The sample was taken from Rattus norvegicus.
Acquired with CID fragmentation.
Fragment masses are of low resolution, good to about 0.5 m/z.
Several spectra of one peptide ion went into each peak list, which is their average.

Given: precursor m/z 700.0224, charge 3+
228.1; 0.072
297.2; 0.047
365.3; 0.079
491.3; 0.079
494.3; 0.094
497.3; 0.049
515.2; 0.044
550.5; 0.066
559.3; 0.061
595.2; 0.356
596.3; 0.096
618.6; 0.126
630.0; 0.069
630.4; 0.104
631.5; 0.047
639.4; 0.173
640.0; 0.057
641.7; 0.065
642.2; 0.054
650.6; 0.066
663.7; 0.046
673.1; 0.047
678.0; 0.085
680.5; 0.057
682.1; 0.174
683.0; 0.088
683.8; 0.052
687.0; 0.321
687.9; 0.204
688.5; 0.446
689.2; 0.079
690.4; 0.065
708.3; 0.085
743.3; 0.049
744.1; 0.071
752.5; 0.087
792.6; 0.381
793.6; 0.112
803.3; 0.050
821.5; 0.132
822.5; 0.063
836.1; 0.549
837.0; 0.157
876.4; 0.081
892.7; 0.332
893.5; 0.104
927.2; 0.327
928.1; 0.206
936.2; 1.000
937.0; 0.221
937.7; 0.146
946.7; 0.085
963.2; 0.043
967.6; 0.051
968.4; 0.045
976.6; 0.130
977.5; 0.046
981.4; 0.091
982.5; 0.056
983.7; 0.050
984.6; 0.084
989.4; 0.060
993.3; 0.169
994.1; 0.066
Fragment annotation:
| m/z | ion |
|---|---|
| 228.1 | b2 |
| 297.2 | b3-H2O |
| 365.3 | y3 |
| 494.3 | y4 |
| 497.3 | b5-H2O |
| 515.2 | b5 |
| 559.3 | b10++ |
| 595.2 | y5 |
| 596.3 | y5 13C |
| 630.4 | b11-H2O++ |
| 639.4 | b11++ |
| 687.0 | b12-H2O++ |
| 708.3 | y6 |
| 752.5 | b13++ |
| 792.6 | y13++ |
| 821.5 | y7 |
| 822.5 | y7 13C |
| 836.1 | y14++ |
| 892.7 | y15++ |
| 936.2 | y16++ |
| 976.6 | b17++ |
| 981.4 | y8 |
| 982.5 | y8 13C |
| 993.3 | y17++ |
Putative peptide: INSLSPKDFDC[+57.0215]IITEFAK
P(correct): 99%
Calculated monoisotopic mass: 2097.0452 Da; Explained intensity: 53%; Protein match: Leucine-rich glioma-inactivated protein 1 (Lgi1, Q8K4Y5); Protein positions: 211-228